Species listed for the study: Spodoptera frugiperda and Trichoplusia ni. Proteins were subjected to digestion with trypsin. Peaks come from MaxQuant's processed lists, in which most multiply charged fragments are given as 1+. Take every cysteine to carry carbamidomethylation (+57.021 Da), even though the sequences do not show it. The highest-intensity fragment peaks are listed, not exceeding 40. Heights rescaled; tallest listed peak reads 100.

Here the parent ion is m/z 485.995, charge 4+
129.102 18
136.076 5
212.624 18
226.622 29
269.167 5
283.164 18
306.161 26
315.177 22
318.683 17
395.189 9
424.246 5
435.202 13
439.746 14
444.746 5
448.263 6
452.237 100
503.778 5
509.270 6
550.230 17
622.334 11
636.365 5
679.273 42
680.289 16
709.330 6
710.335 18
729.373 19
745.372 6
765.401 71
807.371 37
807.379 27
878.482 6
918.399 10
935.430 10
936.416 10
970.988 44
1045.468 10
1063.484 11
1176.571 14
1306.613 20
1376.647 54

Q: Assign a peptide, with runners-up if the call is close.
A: RSAHLAELQQKEDEMR
Conf.: 99%
Other contenders: n/a

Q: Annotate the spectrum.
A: b4^2+ (226.622); b5^2+ (283.164); y2 (306.161); b3 (315.177); b6^2+ (318.683); y3 (435.202); b8^2+ (439.746); b4 (452.237); b9^2+ (503.778); y4 (550.230); b6 (636.365); y5 (679.273); y12^2+ (745.372); b7 (765.401); y6 (807.371); b8 (878.482); y7-NH3 (918.399); y7 (935.430); parent^2+ (970.988); y8-H2O (1045.468); y8 (1063.484); y9 (1176.571); y11 (1376.647)

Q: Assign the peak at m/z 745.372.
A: m/z 745.372 is assigned as y12^2+, that is, the last 12 residues (LAELQQKEDEMR), charge 2+.

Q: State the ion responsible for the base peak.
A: What appears at m/z 452.237 is b4, namely the first 4 residues (RSAH), charge 1+.

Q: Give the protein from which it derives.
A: Septin (LOC118270886, A0A9R0EL75, Spodoptera frugiperda), residues 329 to 344 (shared; other genes: 2).

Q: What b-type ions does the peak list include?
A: b3, b4, b5, b6, b7, b8 and b9.